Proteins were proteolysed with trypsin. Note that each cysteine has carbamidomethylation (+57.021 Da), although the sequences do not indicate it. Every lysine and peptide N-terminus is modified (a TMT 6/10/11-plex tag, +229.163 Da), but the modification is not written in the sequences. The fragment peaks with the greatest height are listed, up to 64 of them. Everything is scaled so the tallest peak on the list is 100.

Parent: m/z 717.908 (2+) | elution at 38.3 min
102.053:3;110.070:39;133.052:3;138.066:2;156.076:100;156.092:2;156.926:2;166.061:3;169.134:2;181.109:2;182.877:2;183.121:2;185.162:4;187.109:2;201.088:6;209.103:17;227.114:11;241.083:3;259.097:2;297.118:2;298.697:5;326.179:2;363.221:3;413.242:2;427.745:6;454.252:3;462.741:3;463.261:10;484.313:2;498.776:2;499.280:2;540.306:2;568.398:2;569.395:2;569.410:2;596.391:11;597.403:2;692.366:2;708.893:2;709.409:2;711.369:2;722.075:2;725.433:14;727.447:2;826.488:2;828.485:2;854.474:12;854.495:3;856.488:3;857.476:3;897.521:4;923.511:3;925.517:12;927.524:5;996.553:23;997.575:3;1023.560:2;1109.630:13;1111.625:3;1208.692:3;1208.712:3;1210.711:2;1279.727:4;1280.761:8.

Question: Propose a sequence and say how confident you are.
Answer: GPVIEEAALVAH (0.99)

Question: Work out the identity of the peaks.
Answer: y1 (156.076) | y2 (227.114) | y3 (326.179) | b4 (596.391) | b5 (725.433) | b6 (854.474) | b7 (925.517) | b8 (996.553) | b9 (1109.630) | b10 (1208.712) | b11 (1279.727) | y1-18 (138.066) | y2-18 (209.103) | y7-18 (692.366) | a4 (568.398) | a7 (897.521) | precursor-18(2+) (708.893) | Imm-E (102.053) | Imm-H (110.070)

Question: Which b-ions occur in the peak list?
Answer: b4, b5, b6, b7, b8, b9, b10 and b11.

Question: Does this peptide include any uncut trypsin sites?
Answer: Count: 0.

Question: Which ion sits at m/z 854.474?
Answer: What appears at m/z 854.474 is b6, namely the first 6 residues (GPVIEE), charge 1+.

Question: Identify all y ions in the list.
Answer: y1, y2 and y3.